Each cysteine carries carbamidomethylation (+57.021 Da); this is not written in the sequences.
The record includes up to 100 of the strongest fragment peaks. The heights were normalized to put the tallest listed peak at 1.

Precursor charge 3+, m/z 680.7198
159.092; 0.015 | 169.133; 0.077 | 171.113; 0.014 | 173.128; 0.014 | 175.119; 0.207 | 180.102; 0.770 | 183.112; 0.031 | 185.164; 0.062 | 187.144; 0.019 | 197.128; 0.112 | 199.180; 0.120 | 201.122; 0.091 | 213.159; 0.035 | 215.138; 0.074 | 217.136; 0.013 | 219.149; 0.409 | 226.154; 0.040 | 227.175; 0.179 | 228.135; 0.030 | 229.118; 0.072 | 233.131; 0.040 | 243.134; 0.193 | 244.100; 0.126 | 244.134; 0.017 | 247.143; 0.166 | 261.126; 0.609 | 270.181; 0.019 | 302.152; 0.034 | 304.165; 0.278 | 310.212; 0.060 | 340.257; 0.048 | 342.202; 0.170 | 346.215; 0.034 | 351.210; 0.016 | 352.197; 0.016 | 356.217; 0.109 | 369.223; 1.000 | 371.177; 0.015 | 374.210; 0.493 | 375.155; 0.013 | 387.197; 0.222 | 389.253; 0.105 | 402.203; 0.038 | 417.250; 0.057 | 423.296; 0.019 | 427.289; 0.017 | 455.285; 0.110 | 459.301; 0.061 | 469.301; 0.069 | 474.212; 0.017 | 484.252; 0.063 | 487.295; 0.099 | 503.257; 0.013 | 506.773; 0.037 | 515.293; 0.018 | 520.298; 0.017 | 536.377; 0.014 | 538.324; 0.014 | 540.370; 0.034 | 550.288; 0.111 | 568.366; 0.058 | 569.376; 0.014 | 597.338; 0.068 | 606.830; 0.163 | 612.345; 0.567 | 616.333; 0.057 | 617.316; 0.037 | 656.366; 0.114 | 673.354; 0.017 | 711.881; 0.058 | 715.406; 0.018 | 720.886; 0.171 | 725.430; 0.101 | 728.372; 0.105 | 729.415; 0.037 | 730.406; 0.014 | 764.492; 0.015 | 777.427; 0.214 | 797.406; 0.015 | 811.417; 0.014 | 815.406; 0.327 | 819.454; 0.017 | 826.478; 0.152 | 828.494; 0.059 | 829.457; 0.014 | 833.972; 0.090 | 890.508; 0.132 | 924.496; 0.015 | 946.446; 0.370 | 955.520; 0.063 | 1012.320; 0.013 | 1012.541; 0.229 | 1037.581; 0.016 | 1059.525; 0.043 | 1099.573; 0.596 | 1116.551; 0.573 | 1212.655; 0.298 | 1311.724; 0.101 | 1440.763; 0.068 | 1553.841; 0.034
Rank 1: LM(ox)LLLEVISGETLPKPDR (99%)
PTMs: oxidation on M2 | Chemical formula: C91H158N22O28S | Monoisotopic mass: 2039.1337 Da | Error: +1.9 ppm | Share of listed intensity explained: 57% | Measured neutral mass: 2039.138 Da
Peaks accounted for: internal IS-CO 173.128, y_1 175.119, internal IS-H2O 183.112, internal VI-CO 185.164, internal TL-CO 187.144, b_2-CH4SO 197.128, internal LL-CO 199.180, internal IS 201.122, internal VI 213.159, internal TL 215.138, internal PK 226.154, internal LL 227.175, internal EV 229.118, a_2 233.131, internal LE 243.134, b_2 261.126, b_3-CH4SO 310.212, internal LLL 340.257, internal LEV 342.202, a_3 346.215, internal LLE 356.217, b_3 374.210, y_3 387.197, b_4-CH4SO 423.296, internal LLEV 455.285, a_4 459.301, internal LLLE 469.301, b_4 487.295, y_9^2+ 506.773, y_4 515.293, b_5-CH4SO 536.377, y_10^2+ 550.288, y_11^2+ 606.830, y_5 612.345, y_12^2+ 656.366, y_13-H2O^2+ 711.881, y_13^2+ 720.886, y_6 725.430, b_6 729.415, b_7-CH4SO 764.492, y_14^2+ 777.427, y_7 826.478, b_7 828.494, y_15^2+ 833.972, y_16^2+ 890.508, y_8 955.520, y_9 1012.541, y_10 1099.573, y_11 1212.655, y_12 1311.724, y_13 1440.763, y_14 1553.841

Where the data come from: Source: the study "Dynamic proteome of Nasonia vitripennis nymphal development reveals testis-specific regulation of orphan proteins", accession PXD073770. This one is from Nasonia vitripennis. The protease used was trypsin. Mass spectrometer used: Q Exactive HF.